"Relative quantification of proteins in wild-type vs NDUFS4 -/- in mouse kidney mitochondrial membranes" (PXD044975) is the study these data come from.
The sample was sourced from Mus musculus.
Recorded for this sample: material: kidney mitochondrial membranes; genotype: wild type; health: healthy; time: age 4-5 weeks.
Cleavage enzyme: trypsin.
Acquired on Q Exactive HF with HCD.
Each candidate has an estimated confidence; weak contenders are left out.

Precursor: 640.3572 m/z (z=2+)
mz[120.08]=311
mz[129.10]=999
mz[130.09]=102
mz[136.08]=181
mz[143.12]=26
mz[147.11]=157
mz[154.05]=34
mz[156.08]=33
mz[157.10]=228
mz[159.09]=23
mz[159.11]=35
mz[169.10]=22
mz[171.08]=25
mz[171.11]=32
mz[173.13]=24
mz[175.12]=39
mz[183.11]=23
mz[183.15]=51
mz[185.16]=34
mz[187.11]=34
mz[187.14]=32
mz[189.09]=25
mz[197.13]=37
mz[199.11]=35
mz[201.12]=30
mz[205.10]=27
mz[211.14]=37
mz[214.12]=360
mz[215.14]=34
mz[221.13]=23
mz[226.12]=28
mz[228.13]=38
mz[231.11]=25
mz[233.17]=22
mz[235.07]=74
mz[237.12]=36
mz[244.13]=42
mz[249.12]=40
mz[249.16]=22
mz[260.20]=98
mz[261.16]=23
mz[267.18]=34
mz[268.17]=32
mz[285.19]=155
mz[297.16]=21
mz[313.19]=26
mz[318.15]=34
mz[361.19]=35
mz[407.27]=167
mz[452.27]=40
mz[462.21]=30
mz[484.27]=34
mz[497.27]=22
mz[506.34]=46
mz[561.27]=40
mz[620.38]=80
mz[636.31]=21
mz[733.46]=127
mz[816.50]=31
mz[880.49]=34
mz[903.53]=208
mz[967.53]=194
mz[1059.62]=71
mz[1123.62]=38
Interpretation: GVGVSM[+15.9949]LNVFLK (99%)
Elemental formula: C58H98N14O16S
Share of listed intensity explained: 77%
Bonds covered: 10 of 11
Neutral mass: 1278.700 Da
Ion assignments:
immonium F	120.08
a2	129.10
y1-NH3	130.09
y1	147.11
b2	157.10
VS-CO internal	159.11
VS-H2O internal	169.10
VS internal	187.11
b3	214.12
GVS-H2O internal	226.12
LN internal	228.13
FL-CO internal	233.17
SM[+15.9949] internal	235.07
GVS internal	244.13
y2	260.20
FL internal	261.16
a4	285.19
b4	313.19
NVF internal	361.19
y3	407.27
y8-CH4SO^2+	452.27
SM[+15.9949]LN internal	462.21
y8^2+	484.27
y4	506.34
y5	620.38
y6	733.46
y7-CH4SO	816.50
y7	880.49
y8-CH4SO	903.53
y8	967.53
y10-CH4SO	1059.62
y10	1123.62